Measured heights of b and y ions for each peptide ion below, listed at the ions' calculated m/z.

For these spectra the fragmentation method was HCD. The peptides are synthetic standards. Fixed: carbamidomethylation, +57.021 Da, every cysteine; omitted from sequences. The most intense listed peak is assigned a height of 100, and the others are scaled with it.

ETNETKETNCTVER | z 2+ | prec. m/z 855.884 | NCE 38
'175.119','34' (y1+)
'231.098','12' (b2+)
'304.162','11' (y2+)
'345.140','19' (b3+)
'403.230','9' (y3+)
'474.183','5' (b4+)
'504.278','11' (y4+)
'568.772','12' (y9++)
'575.231','3' (b5+)
'619.296','7' (y10++)
'664.308','16' (y5+)
'740.838','5' (y12++)
'778.351','28' (y6+)
'832.368','2' (b7+)
'879.399','79' (y7+)
'1008.441','100' (y8+)
'1136.536','51' (y9+)
'1237.584','49' (y10+)
'1366.627','9' (y11+)
'1480.670','6' (y12+)

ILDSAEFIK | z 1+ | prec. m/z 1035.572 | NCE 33
'147.113','36' (y1+)
'227.175','27' (b2+)
'260.197','35' (y2+)
'342.202','40' (b3+)
'407.265','100' (y3+)
'429.234','17' (b4+)
'500.271','35' (b5+)
'536.308','76' (y4+)
'607.345','28' (y5+)
'629.314','89' (b6+)
'694.377','67' (y6+)
'776.383','86' (b7+)
'809.404','41' (y7+)
'889.467','16' (b8+)
'922.488','21' (y8+)

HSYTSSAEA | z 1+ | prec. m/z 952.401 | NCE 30
'225.098','100' (b2+)
'388.162','49' (b3+)
'489.209','40' (b4+)
'576.241','18' (b5+)
'728.310','13' (y7+)
'734.310','35' (b7+)
'863.353','55' (b8+)

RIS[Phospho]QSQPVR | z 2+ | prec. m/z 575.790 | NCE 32
'175.119','100' (y1+)
'270.192','21' (b2+)
'371.240','43' (y3+)
'437.191','10' (b3+)
'586.331','19' (y5+)
'714.389','42' (y6+)
'780.340','21' (b6+)
'976.461','14' (b8+)

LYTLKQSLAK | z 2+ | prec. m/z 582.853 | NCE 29
'147.113','23' (y1+)
'218.150','19' (y2+)
'277.155','36' (b2+)
'331.234','2' (y3+)
'337.713','4' (y6++)
'378.202','22' (b3+)
'394.255','4' (y7++)
'418.266','9' (y4+)
'444.779','77' (y8++)
'491.286','2' (b4+)
'526.311','66' (y9++)
'546.325','21' (y5+)
'619.381','2' (b5+)
'674.420','41' (y6+)
'747.440','3' (b6+)
'787.504','32' (y7+)
'834.472','5' (b7+)
'888.551','100' (y8+)
'947.556','6' (b8+)
'1018.593','9' (b9+)
'1051.615','10' (y9+)